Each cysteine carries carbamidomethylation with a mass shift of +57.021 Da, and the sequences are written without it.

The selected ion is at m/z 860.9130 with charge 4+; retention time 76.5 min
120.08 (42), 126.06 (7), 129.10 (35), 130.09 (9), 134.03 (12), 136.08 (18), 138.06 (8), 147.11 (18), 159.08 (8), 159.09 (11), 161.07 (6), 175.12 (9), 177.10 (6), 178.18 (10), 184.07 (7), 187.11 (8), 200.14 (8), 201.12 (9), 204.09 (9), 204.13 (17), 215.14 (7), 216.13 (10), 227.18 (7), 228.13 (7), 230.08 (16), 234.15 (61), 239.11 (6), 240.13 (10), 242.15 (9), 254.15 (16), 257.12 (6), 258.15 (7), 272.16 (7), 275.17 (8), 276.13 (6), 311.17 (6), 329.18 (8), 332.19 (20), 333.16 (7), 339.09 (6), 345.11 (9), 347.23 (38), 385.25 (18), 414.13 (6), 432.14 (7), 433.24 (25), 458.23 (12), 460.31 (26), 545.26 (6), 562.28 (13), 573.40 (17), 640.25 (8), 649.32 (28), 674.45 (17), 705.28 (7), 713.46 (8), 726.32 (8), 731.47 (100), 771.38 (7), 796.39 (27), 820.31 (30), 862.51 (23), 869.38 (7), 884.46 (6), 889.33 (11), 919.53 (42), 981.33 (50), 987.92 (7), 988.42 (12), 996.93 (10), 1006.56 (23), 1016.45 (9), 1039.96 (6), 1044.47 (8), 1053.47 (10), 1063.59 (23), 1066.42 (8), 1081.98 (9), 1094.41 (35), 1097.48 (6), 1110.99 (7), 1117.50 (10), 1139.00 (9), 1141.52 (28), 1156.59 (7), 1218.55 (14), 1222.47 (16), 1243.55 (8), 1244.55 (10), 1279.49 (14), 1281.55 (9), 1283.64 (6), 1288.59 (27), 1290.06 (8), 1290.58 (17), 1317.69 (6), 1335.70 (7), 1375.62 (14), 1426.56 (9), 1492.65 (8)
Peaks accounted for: 120.08 -> imm. F, 129.10 -> y1-H2O, 130.09 -> y1-NH3, 147.11 -> y1, 159.08 -> int. GT, 201.12 -> int. SL, 215.14 -> int. LT, 216.13 -> y2-H2O, 227.18 -> int. LL, 228.13 -> int. LGG, 234.15 -> y2, 239.11 -> int. TH, 240.13 -> b2-H2O, 242.15 -> int. QL, 254.15 -> int. GTL-H2O, 258.15 -> b2, 272.16 -> int. GTL, 276.13 -> int. FQ, 311.17 -> b3-H2O, 329.18 -> b3, 333.16 -> int. GFQ, 347.23 -> y3, 385.25 -> int. GTLL, 458.23 -> b4, 460.31 -> y4, 545.26 -> b5, 573.40 -> y5, 640.25 -> b11 2+, 674.45 -> y6, 705.28 -> b6, 713.46 -> y7-H2O, 731.47 -> y7, 820.31 -> b7, 862.51 -> y8, 919.53 -> y9, 987.92 -> b17-H2O 2+, 988.42 -> b17-H2O 2+ isotope, 996.93 -> b17 2+, 1006.56 -> y10, 1044.47 -> b18-H2O 2+, 1053.47 -> b18 2+, 1063.59 -> y11, 1081.98 -> b19 2+, 1139.00 -> b21 2+, 1222.47 -> b10, 1279.49 -> b11, 1281.55 -> b25-NH3 2+, 1290.06 -> b25 2+, 1317.69 -> y15-H2O, 1335.70 -> y15, 1426.56 -> b12
Rank 1: KEAESCDCLQ[Deamidated]GFQLTHSLGGGTGSGMGTLLISK
How sure: very low, 30%
Also possible: KEAESCDCLQ[Deamidated]GFQLTHSLGGGTGSGMGTLLLSK - very low, 30%
The sequence fits with Ile and with Leu.

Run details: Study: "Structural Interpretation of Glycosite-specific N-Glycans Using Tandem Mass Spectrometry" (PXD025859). Conditions of this sample: organism: Mus musculus; material: brain; treatment: sialidase. The protease here was trypsin. The measurements used Orbitrap Fusion Lumos as the mass spectrometer and HCD for fragmentation.